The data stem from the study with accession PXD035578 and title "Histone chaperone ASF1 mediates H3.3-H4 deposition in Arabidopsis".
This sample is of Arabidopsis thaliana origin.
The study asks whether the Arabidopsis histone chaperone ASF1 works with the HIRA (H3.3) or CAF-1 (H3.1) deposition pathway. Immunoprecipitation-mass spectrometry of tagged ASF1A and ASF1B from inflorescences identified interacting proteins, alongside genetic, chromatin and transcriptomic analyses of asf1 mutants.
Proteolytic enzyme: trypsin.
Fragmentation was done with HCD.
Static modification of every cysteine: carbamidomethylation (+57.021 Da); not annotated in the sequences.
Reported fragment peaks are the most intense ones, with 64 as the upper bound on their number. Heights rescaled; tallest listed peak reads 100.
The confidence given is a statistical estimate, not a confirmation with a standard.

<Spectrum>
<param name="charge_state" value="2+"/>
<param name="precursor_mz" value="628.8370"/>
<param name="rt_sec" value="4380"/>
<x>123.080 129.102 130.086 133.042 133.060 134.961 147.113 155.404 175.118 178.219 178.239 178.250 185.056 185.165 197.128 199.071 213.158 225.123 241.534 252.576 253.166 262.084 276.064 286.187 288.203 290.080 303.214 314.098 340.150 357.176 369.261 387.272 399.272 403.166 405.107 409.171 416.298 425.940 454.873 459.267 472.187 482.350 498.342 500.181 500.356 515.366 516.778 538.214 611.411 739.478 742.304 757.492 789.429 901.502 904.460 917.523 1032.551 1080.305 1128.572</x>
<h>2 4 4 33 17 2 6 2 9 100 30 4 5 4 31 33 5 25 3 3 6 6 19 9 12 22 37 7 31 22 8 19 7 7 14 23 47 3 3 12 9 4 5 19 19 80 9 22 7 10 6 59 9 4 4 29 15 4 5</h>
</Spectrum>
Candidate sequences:
1. (pyro)-QLDCELVIRK (fair)
2. (pyro)-QLDCEIVIRK (speculative)
Measured neutral mass: 1255.659 Da
Labelled peaks under the best match: y1-H2O (129.102) | y1-NH3 (130.086) | Imm-C(cam) (133.042) | y1 (147.113) | int(LV-CO) (185.165) | a2 (197.128) | int(LV) (213.158) | b2 (225.123) | int(CE-CO) (262.084) | int(DC) (276.064) | y2-NH3 (286.187) | int(CE) (290.080) | y2 (303.214) | b3 (340.150) | int(VIR) (369.261) | y3-NH3 (399.272) | int(CEL) (403.166) | int(DCE) (405.107) | y3 (416.298) | y7++ (459.267) | a4 (472.187) | y4-NH3 (498.342) | b4 (500.181) | y4 (515.366) | y8++ (516.778) | y6-H2O (739.478) | b6 (742.304) | y6 (757.492) | y7 (917.523) | y8 (1032.551)